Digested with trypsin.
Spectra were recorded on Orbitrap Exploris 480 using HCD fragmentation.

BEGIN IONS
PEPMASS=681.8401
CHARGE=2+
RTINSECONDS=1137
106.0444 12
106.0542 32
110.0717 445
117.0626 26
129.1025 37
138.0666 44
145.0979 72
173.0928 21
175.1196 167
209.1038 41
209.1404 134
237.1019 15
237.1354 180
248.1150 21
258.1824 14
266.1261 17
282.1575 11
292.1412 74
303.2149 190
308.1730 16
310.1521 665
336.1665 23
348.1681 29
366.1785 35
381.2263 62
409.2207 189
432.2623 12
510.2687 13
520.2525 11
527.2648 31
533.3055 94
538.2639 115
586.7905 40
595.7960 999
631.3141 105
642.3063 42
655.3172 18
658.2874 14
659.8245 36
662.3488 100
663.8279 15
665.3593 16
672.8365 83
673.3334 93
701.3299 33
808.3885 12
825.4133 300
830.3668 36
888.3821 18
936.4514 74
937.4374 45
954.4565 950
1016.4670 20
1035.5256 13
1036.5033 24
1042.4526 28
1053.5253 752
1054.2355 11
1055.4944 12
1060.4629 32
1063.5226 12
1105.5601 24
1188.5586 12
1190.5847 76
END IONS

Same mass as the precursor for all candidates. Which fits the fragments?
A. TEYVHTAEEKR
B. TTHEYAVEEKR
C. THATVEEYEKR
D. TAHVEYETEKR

Which one? D, TAHVEYETEKR.

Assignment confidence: 0.99
Annotated peaks: y_1+ 175.1196 | y_2+ 303.2149 | y_3+ 432.2623 | y_4+ 533.3055 | y_5+ 662.3488 | y_6+ 825.4133 | y_7+ 954.4565 | y_8+ 1053.5253 | y_8++ 527.2648 | y_9+ 1190.5847 | y_9++ 595.7960 | y_10++ 631.3141 | b_2+ 173.0928 | b_3+ 310.1521 | b_4+ 409.2207 | b_5+ 538.2639 | b_6+ 701.3299 | b_7+ 830.3668 | b_9+ 1060.4629 | b_10+ 1188.5586 | y_6-NH3+ 808.3885 | y_7-H2O+ 936.4514 | y_7-NH3+ 937.4374 | y_8-NH3+ 1036.5033 | y_9-H2O++ 586.7905 | b_3-H2O+ 292.1412 | b_5-H2O+ 520.2525 | b_9-H2O+ 1042.4526 | a_2+ 145.0979 | a_3+ 282.1575 | a_4+ 381.2263 | a_5+ 510.2687 | a_6+ 673.3334 | precursor-H2O++ 672.8365 | int(AH) 209.1038 | int(HV-CO) 209.1404 | int(HV) 237.1354 | int(AHV) 308.1730 | int(HVE-H2O) 348.1681 | int(HVE) 366.1785 | H immonium 110.0717